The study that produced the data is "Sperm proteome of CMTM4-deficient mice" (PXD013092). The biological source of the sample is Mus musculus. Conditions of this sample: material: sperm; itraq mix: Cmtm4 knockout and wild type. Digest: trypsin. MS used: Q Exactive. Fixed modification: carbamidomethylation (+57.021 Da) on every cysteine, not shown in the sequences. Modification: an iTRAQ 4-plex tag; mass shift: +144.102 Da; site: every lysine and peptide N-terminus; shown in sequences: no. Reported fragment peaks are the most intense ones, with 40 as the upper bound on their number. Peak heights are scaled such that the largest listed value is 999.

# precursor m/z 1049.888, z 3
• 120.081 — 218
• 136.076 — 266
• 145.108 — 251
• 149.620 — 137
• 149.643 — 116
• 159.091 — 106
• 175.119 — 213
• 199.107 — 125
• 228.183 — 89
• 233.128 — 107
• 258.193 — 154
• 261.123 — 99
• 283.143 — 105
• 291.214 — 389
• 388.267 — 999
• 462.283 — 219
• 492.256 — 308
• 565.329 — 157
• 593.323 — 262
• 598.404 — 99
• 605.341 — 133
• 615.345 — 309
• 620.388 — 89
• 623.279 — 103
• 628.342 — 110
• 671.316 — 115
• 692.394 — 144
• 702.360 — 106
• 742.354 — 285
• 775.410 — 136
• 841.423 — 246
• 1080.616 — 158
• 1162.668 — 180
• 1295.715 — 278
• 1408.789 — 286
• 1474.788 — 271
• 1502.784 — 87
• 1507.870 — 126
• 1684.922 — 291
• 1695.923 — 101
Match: YFSEAVVEGLASDGGLFVPEKEFPK (confidence 90%)
Modifications: only the fixed ones; Elemental formula: C139[13C]9H223N30[15N]3O42; Calculated monoisotopic mass: 3146.6541 Da; Backbone bonds with an ion: 7 of 24; Species: Mus musculus; Precursor neutral mass: 3146.642 Da; Residues the ladder does not order: Y1-E4, V7-L16, F17-V18, P19-F23
Assigned peaks:
| m/z | ion |
|---|---|
| 291.214 | y1 |
| 388.267 | y2 |
| 1162.668 | y7 |
| 1408.789 | y9 |
| 671.316 | b4 |
| 742.354 | b5 |
| 841.423 | b6 |
| 628.342 | internal-PEKE |
| 775.410 | internal-PEKEF |
| 120.081 | immonium F |
| 136.076 | immonium Y |
| 145.108 | intact tag |